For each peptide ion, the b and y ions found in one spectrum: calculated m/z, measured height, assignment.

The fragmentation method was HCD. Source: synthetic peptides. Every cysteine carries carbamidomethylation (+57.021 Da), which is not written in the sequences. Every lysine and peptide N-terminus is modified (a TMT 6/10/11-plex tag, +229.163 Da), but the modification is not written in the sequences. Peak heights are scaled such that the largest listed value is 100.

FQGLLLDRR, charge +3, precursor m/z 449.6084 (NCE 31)
166.114 100 y2^2
175.119 17 y1
223.627 2 y3^2
280.169 4 y4^2
331.220 8 y2
336.711 5 y5^2
377.239 4 b1
393.253 1 y6^2
421.764 2 y7^2
446.247 3 y3
485.793 3 y8^2
505.297 4 b2
559.331 6 y4
562.319 28 b3
586.853 6 b8^2
672.415 2 y5
675.403 19 b4
788.487 7 b5
901.571 1 b6
1016.598 18 b7

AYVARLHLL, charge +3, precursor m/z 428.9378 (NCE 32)
132.102 4 y1
245.186 5 y2
301.207 3 b1
395.742 19 b5^2
452.284 13 b6^2
464.271 7 b2
520.814 100 b7^2
577.356 6 b8^2
634.376 2 b4
722.467 1 y6
903.561 1 b6

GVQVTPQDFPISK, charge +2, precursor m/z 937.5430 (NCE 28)
287.192 7 b1
376.276 23 y1
386.260 24 b2
463.308 31 y2
514.319 33 b3
576.392 3 y3
580.829 3 y8^2
613.387 48 b4
631.353 3 y9^2
673.445 47 y4
714.435 100 b5
820.513 81 y5
939.546 5 b7
1054.573 66 b8
1160.651 73 y8
1201.641 20 b9
1261.699 31 y9
1360.767 11 y10
1411.778 7 b11
1488.826 6 y11
1498.810 4 b12

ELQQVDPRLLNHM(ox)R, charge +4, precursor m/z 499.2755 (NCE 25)
175.119 1 y1
230.110 2 y3^2
322.154 2 y2
351.531 57 y8^3
359.213 11 b1
422.896 3 y10^3
459.213 2 y3
465.582 2 y11^3
472.297 34 b2
526.793 100 y8^2
573.256 2 y4
584.306 21 y9^2
600.355 29 b3
633.840 26 y10^2
654.877 1 b9^2
697.870 26 y11^2
728.414 18 b4
768.441 2 b11^2
942.509 15 b6

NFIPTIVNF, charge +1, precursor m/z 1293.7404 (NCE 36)
280.129 1 y2
344.213 44 b1
491.282 100 b2
604.366 50 b3
701.418 2 b4
802.466 11 b5
915.550 3 b6
1014.619 1 b7

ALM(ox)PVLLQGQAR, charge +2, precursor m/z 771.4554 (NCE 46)
175.119 37 y1
246.156 7 y2
301.207 100 b1
374.215 3 y3
414.291 55 b2
431.236 12 y4
559.295 7 y5
561.327 15 b3
672.379 7 y6
757.448 3 b5
785.463 6 y7
870.532 1 b6
884.531 3 y8
981.584 20 y9

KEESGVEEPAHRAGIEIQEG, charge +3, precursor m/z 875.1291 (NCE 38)
333.140 10 y3
358.739 21 b2^2
423.260 34 b3^2
466.776 21 b4^2
495.287 74 b5^2
544.821 57 b6^2
587.428 20 b1
609.343 100 b7^2
673.864 95 b8^2
716.471 8 b2
722.390 21 b9^2
757.909 25 b10^2
826.438 15 b11^2
845.513 13 b3
940.007 10 b13^2
968.518 10 b14^2
972.511 10 y9
989.567 18 b5
1025.060 13 b15^2
1088.635 13 b6
1089.581 69 b16^2
1109.570 10 y10
1146.123 8 b17^2
1180.607 10 y11
1217.678 26 b7
1277.660 39 y12
1346.720 20 b8
1406.702 10 y13

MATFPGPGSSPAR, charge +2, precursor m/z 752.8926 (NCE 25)
175.119 37 y1
343.209 6 y3
361.211 34 b1
413.214 5 y9^2
432.248 29 b2
517.273 12 y5
533.295 34 b3
671.347 6 y7
680.364 71 b4
728.369 8 y8
825.421 100 y9
834.438 12 b6
972.490 27 y10
988.512 15 b8
1073.537 30 y11
1075.544 6 b9
1144.575 43 y12
1162.576 15 b10
1259.629 6 b11
1330.666 26 b12

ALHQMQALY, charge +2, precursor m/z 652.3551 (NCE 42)
182.081 3 y1
295.165 2 y2
301.207 18 b1
340.208 100 b4^2
405.728 19 b5^2
414.291 46 b2
469.758 10 b6^2
505.276 2 b7^2
551.350 85 b3
679.409 22 b4
810.449 9 b5
938.508 2 b6